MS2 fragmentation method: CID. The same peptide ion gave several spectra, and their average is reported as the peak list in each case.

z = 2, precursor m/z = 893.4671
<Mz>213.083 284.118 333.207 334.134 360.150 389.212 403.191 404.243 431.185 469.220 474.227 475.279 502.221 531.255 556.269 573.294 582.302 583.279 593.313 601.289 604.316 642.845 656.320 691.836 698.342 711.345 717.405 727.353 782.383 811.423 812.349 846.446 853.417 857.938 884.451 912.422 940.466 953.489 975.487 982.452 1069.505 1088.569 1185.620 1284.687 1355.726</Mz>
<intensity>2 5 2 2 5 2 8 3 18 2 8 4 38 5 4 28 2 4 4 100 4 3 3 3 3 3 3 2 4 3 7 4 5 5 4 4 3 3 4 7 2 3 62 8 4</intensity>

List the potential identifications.
APDFAVPLEELEAAVSK - secure

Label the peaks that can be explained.
m/z 213.083: internal-PD
m/z 284.118: b3
m/z 333.207: y3
m/z 334.134: internal-DFA
m/z 360.150: internal-PDF
m/z 403.191: a4
m/z 404.243: y4
m/z 431.185: b4
m/z 469.220: internal-PLEE
m/z 474.227: a5
m/z 475.279: y5
m/z 502.221: b5
m/z 573.294: a6
m/z 582.302: internal-PLEEL
m/z 583.279: b6-H2O
m/z 593.313: y11++
m/z 601.289: b6
m/z 604.316: y6
m/z 642.845: y12++
m/z 698.342: b7
m/z 711.345: internal-PLEELE
m/z 717.405: y7
m/z 811.423: b8
m/z 846.446: y8
m/z 857.938: y16++
m/z 884.451: p-H2O++
m/z 940.466: b9
m/z 975.487: y9
m/z 1069.505: b10
m/z 1088.569: y10
m/z 1185.620: y11
m/z 1284.687: y12
m/z 1355.726: y13

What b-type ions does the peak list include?
b3, b4, b5, b6, b7, b8, b9 and b10.